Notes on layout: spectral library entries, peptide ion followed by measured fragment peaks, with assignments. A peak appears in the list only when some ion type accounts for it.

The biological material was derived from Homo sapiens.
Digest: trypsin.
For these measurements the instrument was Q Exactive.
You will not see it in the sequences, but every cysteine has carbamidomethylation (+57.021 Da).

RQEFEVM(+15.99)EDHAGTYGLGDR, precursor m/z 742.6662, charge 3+
101.072,16 imm Q
102.056,19 imm E
110.072,100 imm H
120.081,51 imm F
136.076,19 imm Y
175.119,63 y1
347.169,14 y3
517.274,25 y5
523.758,20 y10(2+)
659.282,22 b10(2+)
680.341,24 y6
690.320,21 b5
721.335,63 parent-64(3+)
736.669,18 parent-18(3+)
736.994,13 parent-17(3+)
761.392,14 a6
781.383,13 y7
789.391,18 b6
838.407,83 y8
909.442,77 y9
1046.489,13 y10
1116.495,24 b9-64
1180.495,25 b9
Reliability: 99%

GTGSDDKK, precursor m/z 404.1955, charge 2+
129.103,65 y1-18
130.087,14 y1-17
131.082,61 a2
141.066,17 b2-18
145.061,6 internal GS
147.113,17 y1
159.077,46 b2
198.088,10 b3-18
244.130,9 y4-18(2+)
257.198,5 y2-18
260.088,4 internal GSD
275.208,45 y2
296.650,4 y5(2+)
325.161,20 y6(2+)
366.680,7 y7-18(2+)
375.115,9 internal GSDD
375.685,24 y7(2+)
390.236,9 y3
395.191,17 parent-18(2+)
505.262,11 y4
515.174,6 b6-18
592.295,17 y5
631.304,12 y6-18
649.315,100 y6
Reliability: 99%

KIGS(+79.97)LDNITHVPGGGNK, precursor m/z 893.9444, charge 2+
110.071,3 imm H
129.102,17 y1-18
261.155,3 y2
368.229,2 b4-98
375.198,4 y4
383.167,6 internal PGGGN
432.220,6 y5
512.250,9 y6-17
529.272,100 y6
596.338,4 b6-98
628.340,10 y7
724.366,9 y15-98(2+)
765.399,5 y8
780.908,5 y16-98(2+)
781.409,6 y16-98(2+)+i
823.465,3 b8-98
844.956,50 parent-98(2+)
845.457,63 parent-98(2+)+i
866.447,7 y9
1061.570,8 b10-98
1093.572,4 y11
1160.641,26 b11-98
1208.600,2 y12
1258.620,7 b11
1447.722,3 y15-98
Reliability: 99%